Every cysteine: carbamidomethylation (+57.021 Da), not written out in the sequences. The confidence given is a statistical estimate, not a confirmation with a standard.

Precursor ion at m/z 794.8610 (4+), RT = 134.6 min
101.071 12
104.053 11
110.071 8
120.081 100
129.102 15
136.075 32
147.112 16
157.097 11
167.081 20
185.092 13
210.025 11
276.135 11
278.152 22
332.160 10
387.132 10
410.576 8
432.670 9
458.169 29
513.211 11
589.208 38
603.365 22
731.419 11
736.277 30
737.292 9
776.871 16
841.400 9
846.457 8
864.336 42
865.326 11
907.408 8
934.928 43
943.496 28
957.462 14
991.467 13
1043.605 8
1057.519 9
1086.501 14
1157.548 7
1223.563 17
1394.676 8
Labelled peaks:
147.112 → y1
278.152 → y2
957.462 → y8
1086.501 → y9
1223.563 → y10
934.928 → y17^2+
991.467 → y18^2+
387.132 → b3
458.169 → b4
589.208 → b5
736.277 → b6
864.336 → b7
129.102 → y1-18
157.097 → PS-28 internal
167.081 → PS-18 internal
185.092 → PS internal
276.135 → FQ internal
332.160 → PSF internal
101.071 → imm(Q)
104.053 → imm(M)
110.071 → imm(H)
120.081 → imm(F)
136.075 → imm(Y)
Candidates, best first: {"CPEAMFQPSFLGMESAGIHETTYNSIMK": "90%"}
Mods: only the fixed ones
Formula: C138H210N34O44S4
Theoretical neutral mass: 3175.4123 Da
Share of listed intensity explained: 73%
Backbone bonds with an ion: 12 of 27
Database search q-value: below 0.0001
Observed mass: 3175.415 Da
Residues whose order the peaks leave open: C1-E3, P8-F10, G12-I18, T21-I26

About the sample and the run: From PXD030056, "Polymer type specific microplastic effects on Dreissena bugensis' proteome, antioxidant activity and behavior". Species: Dreissena rostriformis bugensis. The sample: material: digestive gland. The protease here was trypsin. MS instrument: Q Exactive HF-X.